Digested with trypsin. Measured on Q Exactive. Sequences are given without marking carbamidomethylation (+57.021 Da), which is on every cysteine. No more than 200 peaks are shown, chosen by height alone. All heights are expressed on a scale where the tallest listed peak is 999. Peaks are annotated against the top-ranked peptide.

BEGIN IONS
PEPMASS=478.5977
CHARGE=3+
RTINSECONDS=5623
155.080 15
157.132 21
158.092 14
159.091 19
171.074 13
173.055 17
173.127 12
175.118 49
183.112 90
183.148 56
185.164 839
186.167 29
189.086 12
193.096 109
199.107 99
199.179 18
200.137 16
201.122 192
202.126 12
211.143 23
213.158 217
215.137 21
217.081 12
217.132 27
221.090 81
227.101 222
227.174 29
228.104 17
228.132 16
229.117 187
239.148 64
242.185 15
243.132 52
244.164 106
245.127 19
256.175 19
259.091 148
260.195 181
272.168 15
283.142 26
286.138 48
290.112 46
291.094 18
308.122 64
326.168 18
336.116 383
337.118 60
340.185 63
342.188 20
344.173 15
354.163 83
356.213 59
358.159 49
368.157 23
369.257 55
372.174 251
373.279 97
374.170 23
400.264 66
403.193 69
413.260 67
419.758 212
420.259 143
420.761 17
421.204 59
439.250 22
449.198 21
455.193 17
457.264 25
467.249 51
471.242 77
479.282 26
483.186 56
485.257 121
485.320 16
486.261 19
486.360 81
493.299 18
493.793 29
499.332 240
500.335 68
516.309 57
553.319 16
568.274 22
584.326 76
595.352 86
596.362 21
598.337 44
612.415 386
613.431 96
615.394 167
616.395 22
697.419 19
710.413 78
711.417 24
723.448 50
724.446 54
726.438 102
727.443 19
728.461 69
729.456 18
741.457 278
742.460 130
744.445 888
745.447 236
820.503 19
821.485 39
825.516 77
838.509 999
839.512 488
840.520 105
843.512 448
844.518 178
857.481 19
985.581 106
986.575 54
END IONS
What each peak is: 201.122 a2 | 202.126 a2 13C | 229.117 b2 | 244.164 y2 | 286.138 b3 | 336.116 internal DGY | 337.118 internal DGY 13C | 340.185 internal PEI | 368.157 internal GYF | 369.257 internal IVR | 374.170 internal FPE | 400.264 y3 | 419.758 y7++ | 420.259 y7++ 13C | 420.761 y7++ 13C2 | 421.204 a4 | 439.250 internal PEIV | 449.198 b4 | 483.186 internal DGYF | 499.332 y4 | 500.335 y4 13C | 595.352 internal PEIVR | 612.415 y5 | 723.448 y6-H2O | 741.457 y6 | 742.460 y6 13C | 820.503 y7-H2O | 821.485 y7-NH3 | 838.509 y7 | 839.512 y7 13C | 840.520 y7 13C2 | 985.581 y8
Likeliest peptide: IDGYFPEIVRPK
Confidence in the match: 0.99
Precursor mass error: -0.1 ppm
Bonds covered: 9 of 11
Neutral mass: 1432.771 Da
Order not shown by the fragments: I1-D2, P11-K12